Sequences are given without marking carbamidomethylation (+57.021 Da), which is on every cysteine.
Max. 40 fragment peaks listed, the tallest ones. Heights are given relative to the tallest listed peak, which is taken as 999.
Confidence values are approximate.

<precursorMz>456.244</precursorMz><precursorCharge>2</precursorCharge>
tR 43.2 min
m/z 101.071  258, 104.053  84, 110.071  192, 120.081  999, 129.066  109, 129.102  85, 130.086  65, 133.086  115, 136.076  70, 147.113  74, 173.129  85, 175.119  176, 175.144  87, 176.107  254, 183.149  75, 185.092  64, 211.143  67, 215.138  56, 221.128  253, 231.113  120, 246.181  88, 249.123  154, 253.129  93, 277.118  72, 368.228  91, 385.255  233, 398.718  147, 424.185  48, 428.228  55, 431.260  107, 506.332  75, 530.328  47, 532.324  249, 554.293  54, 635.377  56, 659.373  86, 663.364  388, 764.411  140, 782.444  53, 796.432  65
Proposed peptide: FTMFPIR [99%]
Modified residues: none | Chemical formula: C44H66N10O9S | Calculated monoisotopic mass: 910.4735 Da | Bonds covered: 5 of 6 | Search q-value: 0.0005 | Order taken from the database: P5-I6
Identified fragments:
104.05 imm M
120.08 imm F
175.12 y1
183.15 internal PI-CO
211.14 internal PI
221.13 a2
231.11 b2-H2O
249.12 b2
368.23 y3-NH3
385.26 y3
532.32 y4
663.36 y5
764.41 y6

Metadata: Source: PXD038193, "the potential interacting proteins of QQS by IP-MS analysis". Sampled organism(s): Arabidopsis thaliana. Experimental condition: material: anthers; time: flower stage 12-15; genotype: wild type; extract: anti-FLAG immunoprecipitation. Cleavage enzyme: trypsin. The fragmentation method was HCD, and the measurements were made on LTQ.